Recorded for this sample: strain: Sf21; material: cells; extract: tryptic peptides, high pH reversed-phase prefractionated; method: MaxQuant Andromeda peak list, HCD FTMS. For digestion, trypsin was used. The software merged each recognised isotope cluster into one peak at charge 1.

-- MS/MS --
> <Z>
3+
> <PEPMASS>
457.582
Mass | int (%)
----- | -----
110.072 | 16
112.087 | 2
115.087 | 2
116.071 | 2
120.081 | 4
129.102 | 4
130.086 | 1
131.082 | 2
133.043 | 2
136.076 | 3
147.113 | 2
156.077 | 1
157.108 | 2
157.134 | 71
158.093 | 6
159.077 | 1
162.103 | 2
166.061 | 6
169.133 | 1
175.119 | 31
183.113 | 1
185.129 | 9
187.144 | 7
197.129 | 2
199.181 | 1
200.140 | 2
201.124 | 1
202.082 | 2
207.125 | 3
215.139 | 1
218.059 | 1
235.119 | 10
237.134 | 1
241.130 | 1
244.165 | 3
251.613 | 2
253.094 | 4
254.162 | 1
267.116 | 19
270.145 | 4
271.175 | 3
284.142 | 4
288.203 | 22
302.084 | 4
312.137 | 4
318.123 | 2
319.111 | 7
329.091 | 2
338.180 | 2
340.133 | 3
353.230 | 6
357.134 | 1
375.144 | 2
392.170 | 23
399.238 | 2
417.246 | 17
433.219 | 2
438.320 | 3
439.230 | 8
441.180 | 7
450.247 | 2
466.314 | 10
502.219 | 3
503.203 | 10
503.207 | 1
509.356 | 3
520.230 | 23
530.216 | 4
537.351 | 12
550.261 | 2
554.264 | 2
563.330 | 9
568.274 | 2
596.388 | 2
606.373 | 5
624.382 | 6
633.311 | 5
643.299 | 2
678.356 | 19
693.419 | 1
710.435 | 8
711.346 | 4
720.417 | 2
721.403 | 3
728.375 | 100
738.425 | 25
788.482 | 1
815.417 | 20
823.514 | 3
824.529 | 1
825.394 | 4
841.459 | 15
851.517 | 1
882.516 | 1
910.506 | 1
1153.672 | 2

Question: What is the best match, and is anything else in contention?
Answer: RPVLASNIQGC[Carbamidomethyl]R
Certainty: 99%

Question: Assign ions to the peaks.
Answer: 112.087 imm R-NH3, 133.043 imm C(cam), 157.108 y1-H2O, 158.093 y1-NH3, 175.119 y1, 237.134 b2-NH3, 254.162 b2, 318.123 y2-NH3, 353.230 b3, 375.144 y3-NH3, 392.170 y3, 438.320 a4, 466.314 b4, 502.219 y4-H2O, 503.203 y4-NH3, 509.356 a5, 520.230 y4, 537.351 b5, 596.388 a6, 606.373 b6-H2O, 624.382 b6, 633.311 y5, 710.435 a7, 720.417 b7-H2O, 721.403 b7-NH3, 738.425 b7, 823.514 a8, 851.517 b8

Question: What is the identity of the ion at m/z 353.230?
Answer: What appears at m/z 353.230 is b3, namely the first 3 residues (RPV), charge 1+.

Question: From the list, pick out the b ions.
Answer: b2, b3, b4, b5, b6, b7 and b8.

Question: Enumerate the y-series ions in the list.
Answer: y1, y3, y4 and y5.